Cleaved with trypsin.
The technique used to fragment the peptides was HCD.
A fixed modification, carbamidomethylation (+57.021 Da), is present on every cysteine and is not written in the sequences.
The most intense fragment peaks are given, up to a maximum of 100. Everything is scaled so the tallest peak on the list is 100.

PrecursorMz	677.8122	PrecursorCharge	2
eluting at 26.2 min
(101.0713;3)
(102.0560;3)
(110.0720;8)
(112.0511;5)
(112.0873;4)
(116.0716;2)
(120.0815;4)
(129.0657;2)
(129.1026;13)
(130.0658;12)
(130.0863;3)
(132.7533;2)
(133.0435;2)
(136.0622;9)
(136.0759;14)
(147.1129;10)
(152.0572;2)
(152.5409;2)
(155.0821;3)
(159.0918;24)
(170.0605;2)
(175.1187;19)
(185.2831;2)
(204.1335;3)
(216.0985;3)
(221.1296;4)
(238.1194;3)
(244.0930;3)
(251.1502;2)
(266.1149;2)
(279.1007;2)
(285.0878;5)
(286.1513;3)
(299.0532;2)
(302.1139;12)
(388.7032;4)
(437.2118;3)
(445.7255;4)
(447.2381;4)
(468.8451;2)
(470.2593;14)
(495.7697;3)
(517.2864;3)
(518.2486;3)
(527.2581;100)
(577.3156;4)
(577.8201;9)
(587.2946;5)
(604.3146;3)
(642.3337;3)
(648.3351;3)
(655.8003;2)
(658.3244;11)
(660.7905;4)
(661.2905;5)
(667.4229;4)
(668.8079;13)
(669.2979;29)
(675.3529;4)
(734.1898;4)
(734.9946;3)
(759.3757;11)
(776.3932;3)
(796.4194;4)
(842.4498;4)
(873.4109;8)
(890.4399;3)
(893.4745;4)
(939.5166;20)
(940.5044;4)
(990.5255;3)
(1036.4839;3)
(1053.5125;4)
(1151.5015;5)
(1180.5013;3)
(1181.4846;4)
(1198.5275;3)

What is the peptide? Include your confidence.
#1 WDYNTASGRER (prob. 0.99)

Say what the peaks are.
y1 = 175.12 | y4 = 517.29 | y5 = 604.31 | y6 = 675.35 | y7 = 776.39 | y7++ = 388.70 | y8 = 890.44 | y8++ = 445.73 | y9 = 1053.51 | y9++ = 527.26 | b2 = 302.11 | b10 = 1180.50 | y2-H2O = 286.15 | y5-NH3 = 587.29 | y6-NH3 = 658.32 | y7-NH3 = 759.38 | y8-NH3 = 873.41 | y8-NH3++ = 437.21 | y9-NH3 = 1036.48 | y9-H2O++ = 518.25 | y10-NH3 = 1151.50 | prec-H2O++ = 668.81 | prec-NH3++ = 669.30 | internal NT = 216.10 | immonium E = 102.06 | immonium R-NH3 = 112.09 | immonium Y = 136.08 | immonium W = 159.09

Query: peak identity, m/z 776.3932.
m/z 776.3932 = y7; the last 7 residues (TASGRER), charge 1+.

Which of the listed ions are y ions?
y1, y4, y5, y6, y7, y8 and y9.

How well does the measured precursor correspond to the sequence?
The computed m/z is 677.8104; the error is therefore +2.7 ppm.